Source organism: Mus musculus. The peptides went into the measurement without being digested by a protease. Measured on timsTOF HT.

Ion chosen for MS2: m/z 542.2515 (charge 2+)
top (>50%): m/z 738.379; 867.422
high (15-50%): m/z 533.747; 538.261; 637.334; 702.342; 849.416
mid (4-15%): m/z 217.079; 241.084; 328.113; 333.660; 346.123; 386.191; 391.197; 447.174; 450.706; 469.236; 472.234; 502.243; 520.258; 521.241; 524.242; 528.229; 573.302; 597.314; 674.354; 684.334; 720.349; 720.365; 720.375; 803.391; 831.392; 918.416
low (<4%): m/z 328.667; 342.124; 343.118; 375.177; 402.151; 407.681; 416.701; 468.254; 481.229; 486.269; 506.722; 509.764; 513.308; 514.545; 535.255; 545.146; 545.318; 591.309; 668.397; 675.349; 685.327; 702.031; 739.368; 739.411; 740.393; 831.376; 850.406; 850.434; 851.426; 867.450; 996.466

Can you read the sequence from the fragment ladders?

The precursor is at m/z 542.2515, its charge is 2+, and its neutral mass is 1082.488 Da.

y-ion ladder, read starting at the C-terminus, from H2O plus a proton (19.018):
y(n) 538.261: +519.243 = a gap, left open
y(n) 637.334: +99.073 = V
y(n) 738.379: +101.045 = T
y(n) 867.422: +129.043 = E
y(n) 996.466: +129.044 = E
From the final y ion to the whole peptide (MH+): 87.03 = S

b ladder as read from the N-terminus, with a proton (1.007) as the base:
b2 217.079: +216.072 = a gap consistent with D + T, or E + S
b3 346.123: +129.044 = E
b4 447.174: +101.051 = T
b6 702.342: +255.168 = a gap consistent with R + V
b7 831.392: +129.050 = E
b8 918.416: +87.024 = S
Interval from the last b ion to the full peptide (MH+ less H2O): 147.07 = F

Joining the ladders at b 702.342 and y 538.261: 156.10 = R

Matched peptide: SEETVRESF. Calculated mass: 1082.488 Da.

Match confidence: near certain
Matched peaks:
- y4, 538.261
- y5 +V, 637.334
- y6 +T, 738.379
- y7 +E, 867.422
- y8 +E, 996.466
- b2 +SE, 217.079
- b3 +E, 346.123
- b4 +T, 447.174
- b6 +VR, 702.342
- b7 +E, 831.392
- b8 +S, 918.416
- y4-H2O, 520.258
- y4-NH3, 521.241
- y6-H2O, 720.365
- y7-H2O, 849.416
- y7-NH3, 850.406
- b3-H2O, 328.113
- b5-H2O, 528.229
- b6-H2O, 684.334
- b7-NH3 2+, 407.681
- b8-H2O 2+, 450.706
- a7, 803.391
- precursor-NH3 2+, 533.747
- int(ETVR), 486.269